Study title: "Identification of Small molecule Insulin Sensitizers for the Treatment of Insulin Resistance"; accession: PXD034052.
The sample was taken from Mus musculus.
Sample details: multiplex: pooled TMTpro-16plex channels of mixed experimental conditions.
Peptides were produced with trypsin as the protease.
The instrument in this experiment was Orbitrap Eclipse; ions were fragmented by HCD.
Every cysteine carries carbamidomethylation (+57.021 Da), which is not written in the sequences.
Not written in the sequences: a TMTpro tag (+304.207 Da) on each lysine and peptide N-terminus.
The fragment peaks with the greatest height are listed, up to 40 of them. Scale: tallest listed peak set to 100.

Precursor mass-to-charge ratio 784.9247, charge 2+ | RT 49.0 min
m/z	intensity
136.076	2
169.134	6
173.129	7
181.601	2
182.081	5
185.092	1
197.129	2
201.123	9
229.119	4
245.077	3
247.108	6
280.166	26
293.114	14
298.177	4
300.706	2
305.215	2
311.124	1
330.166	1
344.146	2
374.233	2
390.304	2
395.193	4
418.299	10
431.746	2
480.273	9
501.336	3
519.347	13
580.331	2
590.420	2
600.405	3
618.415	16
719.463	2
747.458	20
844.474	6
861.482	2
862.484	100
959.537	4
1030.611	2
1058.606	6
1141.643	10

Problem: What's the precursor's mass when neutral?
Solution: Evaluating 2 × (m/z − 1.00728) gives 1567.835 Da.

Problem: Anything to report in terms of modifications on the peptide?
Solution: None.

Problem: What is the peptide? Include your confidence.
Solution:
* LTVEDPVTVEY, almost certain, 99%

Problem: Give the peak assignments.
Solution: Y immonium (136.076), internal-PV-28 (169.134), internal-TV-28 (173.129), y1 (182.081), internal-PV (197.129), internal-TV (201.123), internal-VE (229.119), internal-ED (245.077), internal-PVT-18 (280.166), y2-18 (293.114), internal-PVT (298.177), cleaved tag (305.215), y2 (311.124), internal-TVE (330.166), internal-VED (344.146), a1 (390.304), b1 (418.299), b2-18 (501.336), b2 (519.347), a3 (590.420), b3-18 (600.405), b3 (618.415), a4 (719.463), b4 (747.458), b5-18 (844.474), b5 (862.484), b6 (959.537), a7 (1030.611), b7 (1058.606), b8-18 (1141.643)

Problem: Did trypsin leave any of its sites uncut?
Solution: Missed sites: 0.